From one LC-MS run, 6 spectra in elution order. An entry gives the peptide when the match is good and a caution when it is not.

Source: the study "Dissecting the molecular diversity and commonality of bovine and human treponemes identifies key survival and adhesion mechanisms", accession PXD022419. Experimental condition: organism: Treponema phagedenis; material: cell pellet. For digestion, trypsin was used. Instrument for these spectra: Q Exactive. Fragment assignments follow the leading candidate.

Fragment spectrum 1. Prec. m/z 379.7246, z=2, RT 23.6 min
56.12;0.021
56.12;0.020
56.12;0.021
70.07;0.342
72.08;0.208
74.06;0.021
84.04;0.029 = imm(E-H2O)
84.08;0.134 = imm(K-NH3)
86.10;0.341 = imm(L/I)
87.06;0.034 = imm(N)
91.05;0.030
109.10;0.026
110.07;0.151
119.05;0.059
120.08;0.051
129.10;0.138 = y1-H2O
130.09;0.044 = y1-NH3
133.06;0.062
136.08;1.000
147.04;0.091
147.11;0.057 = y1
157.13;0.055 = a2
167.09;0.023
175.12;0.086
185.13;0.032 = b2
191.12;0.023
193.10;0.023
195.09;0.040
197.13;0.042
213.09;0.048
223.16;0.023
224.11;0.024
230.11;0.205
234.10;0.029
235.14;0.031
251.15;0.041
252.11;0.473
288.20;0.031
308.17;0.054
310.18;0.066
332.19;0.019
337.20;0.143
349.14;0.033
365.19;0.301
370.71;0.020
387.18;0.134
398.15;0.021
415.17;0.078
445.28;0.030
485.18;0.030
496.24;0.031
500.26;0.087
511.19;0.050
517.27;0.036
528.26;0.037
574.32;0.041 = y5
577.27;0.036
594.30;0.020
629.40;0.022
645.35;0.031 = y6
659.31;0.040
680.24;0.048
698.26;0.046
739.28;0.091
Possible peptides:
  LANELAK: 60%
  none of these: 40%

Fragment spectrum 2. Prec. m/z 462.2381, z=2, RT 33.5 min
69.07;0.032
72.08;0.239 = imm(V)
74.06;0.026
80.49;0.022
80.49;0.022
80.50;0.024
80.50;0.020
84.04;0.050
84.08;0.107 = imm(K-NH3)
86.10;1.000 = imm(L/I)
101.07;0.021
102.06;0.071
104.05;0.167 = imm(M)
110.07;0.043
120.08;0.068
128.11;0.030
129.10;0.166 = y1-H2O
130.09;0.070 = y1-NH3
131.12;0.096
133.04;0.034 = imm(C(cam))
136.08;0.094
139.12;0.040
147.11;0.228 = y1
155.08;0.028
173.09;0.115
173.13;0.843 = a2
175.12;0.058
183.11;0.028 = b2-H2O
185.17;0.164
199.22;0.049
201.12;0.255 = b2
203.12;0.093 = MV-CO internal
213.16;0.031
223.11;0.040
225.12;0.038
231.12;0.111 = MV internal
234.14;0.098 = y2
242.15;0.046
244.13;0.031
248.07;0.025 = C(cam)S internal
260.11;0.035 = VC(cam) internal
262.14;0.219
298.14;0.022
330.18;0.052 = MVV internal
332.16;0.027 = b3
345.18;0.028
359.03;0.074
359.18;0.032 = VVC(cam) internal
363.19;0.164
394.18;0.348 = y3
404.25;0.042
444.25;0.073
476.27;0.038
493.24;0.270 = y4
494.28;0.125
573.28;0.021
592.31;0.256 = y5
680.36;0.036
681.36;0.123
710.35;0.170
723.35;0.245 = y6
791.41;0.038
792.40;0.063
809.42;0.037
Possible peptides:
  SLMVVC(cam)SK: 99%

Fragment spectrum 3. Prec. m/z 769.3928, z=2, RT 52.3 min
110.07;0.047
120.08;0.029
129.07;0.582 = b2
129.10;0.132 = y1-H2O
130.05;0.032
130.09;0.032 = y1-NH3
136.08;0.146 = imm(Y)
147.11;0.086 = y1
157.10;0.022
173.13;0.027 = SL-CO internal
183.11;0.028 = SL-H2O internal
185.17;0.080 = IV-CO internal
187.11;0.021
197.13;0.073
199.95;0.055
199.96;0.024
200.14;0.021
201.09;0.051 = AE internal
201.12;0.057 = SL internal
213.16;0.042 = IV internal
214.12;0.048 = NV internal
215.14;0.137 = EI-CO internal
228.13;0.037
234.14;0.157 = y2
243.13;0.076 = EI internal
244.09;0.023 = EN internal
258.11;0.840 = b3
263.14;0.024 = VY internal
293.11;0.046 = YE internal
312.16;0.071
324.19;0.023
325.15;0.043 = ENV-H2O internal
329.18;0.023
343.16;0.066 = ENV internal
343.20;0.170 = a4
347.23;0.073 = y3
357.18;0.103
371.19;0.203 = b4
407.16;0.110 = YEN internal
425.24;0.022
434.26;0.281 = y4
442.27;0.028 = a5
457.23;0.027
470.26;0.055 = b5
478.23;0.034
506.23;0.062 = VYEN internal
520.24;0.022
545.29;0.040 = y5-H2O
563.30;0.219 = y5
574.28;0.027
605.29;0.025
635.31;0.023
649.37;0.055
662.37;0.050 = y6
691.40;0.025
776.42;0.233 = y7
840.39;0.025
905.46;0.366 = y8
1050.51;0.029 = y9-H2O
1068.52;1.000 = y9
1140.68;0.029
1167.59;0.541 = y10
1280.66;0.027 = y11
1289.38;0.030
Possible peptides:
  GAEIVYENVESLSK: 99%

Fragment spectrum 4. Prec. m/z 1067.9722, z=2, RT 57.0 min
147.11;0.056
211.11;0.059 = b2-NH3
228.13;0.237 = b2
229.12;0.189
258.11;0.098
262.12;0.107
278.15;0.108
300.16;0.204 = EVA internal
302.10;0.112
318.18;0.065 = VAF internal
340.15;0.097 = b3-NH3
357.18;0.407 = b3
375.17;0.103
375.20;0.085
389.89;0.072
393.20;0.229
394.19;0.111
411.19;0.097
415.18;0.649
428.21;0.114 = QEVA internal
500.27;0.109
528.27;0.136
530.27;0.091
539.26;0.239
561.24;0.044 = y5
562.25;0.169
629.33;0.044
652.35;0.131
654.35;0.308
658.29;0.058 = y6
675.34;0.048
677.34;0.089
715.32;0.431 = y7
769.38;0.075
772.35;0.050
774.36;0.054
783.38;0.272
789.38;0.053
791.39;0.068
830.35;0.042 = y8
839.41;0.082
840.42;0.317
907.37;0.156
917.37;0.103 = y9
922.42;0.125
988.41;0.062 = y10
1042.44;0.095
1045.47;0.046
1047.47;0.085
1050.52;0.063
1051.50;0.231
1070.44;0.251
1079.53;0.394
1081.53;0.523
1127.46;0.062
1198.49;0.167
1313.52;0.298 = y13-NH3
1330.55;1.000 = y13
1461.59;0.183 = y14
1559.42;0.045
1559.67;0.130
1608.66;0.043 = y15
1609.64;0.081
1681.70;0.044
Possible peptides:
  VQEVAFMPMNASDGPHYGAN: 98%

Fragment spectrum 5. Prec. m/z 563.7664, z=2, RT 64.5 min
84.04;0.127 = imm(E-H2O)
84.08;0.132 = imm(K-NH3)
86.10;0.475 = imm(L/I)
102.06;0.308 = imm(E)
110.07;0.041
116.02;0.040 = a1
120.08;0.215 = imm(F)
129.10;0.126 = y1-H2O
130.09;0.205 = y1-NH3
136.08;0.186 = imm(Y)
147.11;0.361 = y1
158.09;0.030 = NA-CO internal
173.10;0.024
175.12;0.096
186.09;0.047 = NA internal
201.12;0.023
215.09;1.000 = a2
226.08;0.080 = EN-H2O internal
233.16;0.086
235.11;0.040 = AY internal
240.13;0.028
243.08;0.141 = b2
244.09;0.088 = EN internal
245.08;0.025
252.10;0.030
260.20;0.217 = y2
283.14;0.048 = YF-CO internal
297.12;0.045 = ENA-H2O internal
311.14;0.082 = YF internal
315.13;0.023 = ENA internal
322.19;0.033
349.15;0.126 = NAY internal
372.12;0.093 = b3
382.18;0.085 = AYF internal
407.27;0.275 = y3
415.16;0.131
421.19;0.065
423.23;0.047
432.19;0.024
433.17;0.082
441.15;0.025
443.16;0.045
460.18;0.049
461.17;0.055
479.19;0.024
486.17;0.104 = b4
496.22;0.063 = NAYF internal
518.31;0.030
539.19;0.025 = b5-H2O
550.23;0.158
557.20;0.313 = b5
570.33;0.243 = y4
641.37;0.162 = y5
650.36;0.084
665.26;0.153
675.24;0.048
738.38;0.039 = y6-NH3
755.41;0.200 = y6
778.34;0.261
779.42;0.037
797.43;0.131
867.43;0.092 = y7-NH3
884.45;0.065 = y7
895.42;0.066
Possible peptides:
  C(pyrocam)VENAYFIK: 75%
  none of these: 25%

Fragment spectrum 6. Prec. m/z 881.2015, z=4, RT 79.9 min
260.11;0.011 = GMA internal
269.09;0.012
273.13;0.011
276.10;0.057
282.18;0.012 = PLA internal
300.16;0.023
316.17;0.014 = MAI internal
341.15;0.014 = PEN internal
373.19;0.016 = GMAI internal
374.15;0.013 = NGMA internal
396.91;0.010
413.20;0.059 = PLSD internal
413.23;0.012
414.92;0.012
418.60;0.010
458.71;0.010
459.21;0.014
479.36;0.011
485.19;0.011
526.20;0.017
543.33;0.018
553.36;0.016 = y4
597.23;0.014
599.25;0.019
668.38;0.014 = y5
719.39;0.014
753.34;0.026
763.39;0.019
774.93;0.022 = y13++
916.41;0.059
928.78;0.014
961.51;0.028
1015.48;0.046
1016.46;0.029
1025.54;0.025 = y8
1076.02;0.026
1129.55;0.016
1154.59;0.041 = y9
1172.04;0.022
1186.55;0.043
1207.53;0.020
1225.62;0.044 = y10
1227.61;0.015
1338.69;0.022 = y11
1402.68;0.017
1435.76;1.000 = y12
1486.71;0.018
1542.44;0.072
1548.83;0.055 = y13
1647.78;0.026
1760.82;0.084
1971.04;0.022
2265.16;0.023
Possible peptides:
  EVPLSDPENYVIENGMAIIPLAELEDDKLHR as its M+2 isotope: 80%
  EVPLSDPENYVIEN(deam)GMAIIPLAELEDDKLHR as its M+1 isotope: 5%
  none of these: 15%